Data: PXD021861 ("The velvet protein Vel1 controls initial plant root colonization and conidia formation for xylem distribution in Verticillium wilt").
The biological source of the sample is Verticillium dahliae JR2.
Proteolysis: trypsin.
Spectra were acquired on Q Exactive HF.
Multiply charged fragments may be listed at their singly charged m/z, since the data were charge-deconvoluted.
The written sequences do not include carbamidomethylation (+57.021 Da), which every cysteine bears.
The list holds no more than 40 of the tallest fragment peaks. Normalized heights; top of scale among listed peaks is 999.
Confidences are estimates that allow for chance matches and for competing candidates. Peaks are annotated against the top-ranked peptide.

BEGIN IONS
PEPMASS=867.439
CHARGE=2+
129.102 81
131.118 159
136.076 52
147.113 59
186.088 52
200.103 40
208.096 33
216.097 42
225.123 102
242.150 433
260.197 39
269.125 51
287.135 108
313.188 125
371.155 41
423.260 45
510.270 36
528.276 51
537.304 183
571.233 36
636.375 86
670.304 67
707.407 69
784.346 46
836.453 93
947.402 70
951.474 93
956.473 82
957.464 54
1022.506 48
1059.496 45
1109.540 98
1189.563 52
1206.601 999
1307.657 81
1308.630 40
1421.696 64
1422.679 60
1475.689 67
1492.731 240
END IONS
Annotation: 147.113 -> y1, 260.197 -> y2, 423.260 -> y3, 537.304 -> y4, 636.375 -> y5, 707.407 -> y6, 836.453 -> y7, 951.474 -> y8, 1022.506 -> y9, 1109.540 -> y10, 1206.601 -> y11, 1307.657 -> y12, 1421.696 -> y13, 1492.731 -> y14, 242.150 -> b2, 313.188 -> b3, 528.276 -> b5, 129.102 -> y1-H2O, 1189.563 -> y11-NH3, 1475.689 -> y14-NH3, 225.123 -> b2-NH3, 510.270 -> b5-H2O, 186.088 -> internal AN, 200.103 -> internal QA, 216.097 -> internal NT, 269.125 -> internal ANT-H2O, 287.135 -> internal ANT, 371.155 -> internal PSAD, 571.233 -> internal PSADEA, 136.076 -> Imm-Y
Match: LQANTPSADEAVNYIK, very strong
Theoretical neutral mass: 1732.8632 Da
Share of listed intensity explained: 84%
Cleavages seen: 14 of 15
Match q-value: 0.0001
Organism: Verticillium dahliae
Measured neutral mass: 1732.863 Da